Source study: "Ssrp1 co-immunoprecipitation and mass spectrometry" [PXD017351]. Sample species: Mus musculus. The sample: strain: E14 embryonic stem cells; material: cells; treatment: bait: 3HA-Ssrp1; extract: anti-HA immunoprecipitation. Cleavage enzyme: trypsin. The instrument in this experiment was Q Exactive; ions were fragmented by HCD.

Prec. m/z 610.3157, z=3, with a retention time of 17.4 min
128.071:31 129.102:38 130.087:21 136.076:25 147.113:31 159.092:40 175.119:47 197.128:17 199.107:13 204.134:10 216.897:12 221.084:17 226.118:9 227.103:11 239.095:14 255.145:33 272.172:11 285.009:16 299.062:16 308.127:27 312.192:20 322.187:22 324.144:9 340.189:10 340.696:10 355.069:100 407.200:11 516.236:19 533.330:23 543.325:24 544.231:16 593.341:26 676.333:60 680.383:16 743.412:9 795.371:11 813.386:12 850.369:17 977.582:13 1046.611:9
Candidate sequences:
  RTDAYQDVSIHGTLPR: 90%
Modified residues: none
Formula: C78H125N25O26
Theoretical neutral mass: 1827.9228 Da
Mass error: +1.4 ppm
Explained intensity: 23%
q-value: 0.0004
Marked peaks: Imm-Y 136.076, y1 175.119, y2-NH3 255.145, y2 272.172, internal TLP 312.192, y6++ 340.696, y5 543.325, y6 680.383, b7 850.369